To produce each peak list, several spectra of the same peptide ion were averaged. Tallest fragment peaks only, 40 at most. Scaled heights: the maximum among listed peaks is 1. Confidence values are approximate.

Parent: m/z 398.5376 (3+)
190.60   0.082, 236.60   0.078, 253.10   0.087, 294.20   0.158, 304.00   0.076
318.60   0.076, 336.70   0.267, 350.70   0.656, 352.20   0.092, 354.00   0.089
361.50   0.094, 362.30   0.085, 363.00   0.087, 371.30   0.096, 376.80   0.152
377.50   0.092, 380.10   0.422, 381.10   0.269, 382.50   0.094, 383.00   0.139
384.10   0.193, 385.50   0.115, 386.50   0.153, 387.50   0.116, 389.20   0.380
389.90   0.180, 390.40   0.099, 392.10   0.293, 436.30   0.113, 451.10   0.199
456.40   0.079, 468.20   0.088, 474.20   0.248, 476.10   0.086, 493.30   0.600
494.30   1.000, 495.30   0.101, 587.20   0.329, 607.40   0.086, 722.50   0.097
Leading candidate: RAPM(ox)DLFEAK
Match confidence: 0.90
Chemical formula: C52H84N14O16S
Protein: Heat shock protein 90 homolog (swo1, P41887)
Organism: Schizosaccharomyces pombe
Residues whose order the peaks leave open: R1-M4, F7-K10
Annotation:
b4++ 236.60
b5++ 294.20
y5++ 304.00
b6++ 350.70
y4 494.30
y4 iso1 495.30
b5 587.20
y5 607.40
y6 722.50

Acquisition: The sample was sourced from Schizosaccharomyces pombe. Note that fragmentation was by CID. Low-resolution MS/MS; allow 0.5 m/z on fragment masses.